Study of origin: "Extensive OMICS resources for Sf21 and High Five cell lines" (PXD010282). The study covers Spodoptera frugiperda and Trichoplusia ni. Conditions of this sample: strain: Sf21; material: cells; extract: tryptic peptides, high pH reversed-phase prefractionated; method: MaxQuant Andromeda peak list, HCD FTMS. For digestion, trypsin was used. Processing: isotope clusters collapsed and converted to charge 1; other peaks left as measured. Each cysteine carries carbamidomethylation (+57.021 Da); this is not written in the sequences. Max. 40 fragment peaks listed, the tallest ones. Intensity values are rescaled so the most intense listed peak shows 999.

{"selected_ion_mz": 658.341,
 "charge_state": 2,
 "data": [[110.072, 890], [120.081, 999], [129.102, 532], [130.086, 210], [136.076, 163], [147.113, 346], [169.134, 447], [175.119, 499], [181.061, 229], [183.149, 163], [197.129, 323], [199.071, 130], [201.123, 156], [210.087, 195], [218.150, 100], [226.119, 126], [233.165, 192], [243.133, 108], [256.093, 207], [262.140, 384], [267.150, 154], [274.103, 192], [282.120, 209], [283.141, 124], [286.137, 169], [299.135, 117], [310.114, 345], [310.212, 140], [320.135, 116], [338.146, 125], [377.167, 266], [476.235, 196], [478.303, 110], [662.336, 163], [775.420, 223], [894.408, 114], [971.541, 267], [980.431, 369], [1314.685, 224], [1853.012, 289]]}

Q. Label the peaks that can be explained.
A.
129.102	y1-H2O
130.086	y1-NH3
147.113	y1
199.071	b2-H2O
226.119	internal GAP
256.093	b3-H2O
262.140	y2
274.103	b3
310.212	internal PVL
377.167	y3
476.235	y4
662.336	y6
775.420	y7
971.541	y9

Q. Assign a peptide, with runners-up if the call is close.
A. ESGAPVLSVVN(+0.98)DK (99%)

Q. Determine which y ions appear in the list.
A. y1, y2, y3, y4, y6, y7 and y9.

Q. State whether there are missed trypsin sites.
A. No site was missed.

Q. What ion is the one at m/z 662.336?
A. The signal at m/z 662.336 is annotated y6: the last 6 residues (SVVNDK), charge 1+.

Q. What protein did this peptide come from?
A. Cystathionine beta-synthase (LOC118275758, A0A9R0DQP8, Spodoptera frugiperda), residues 909 to 921.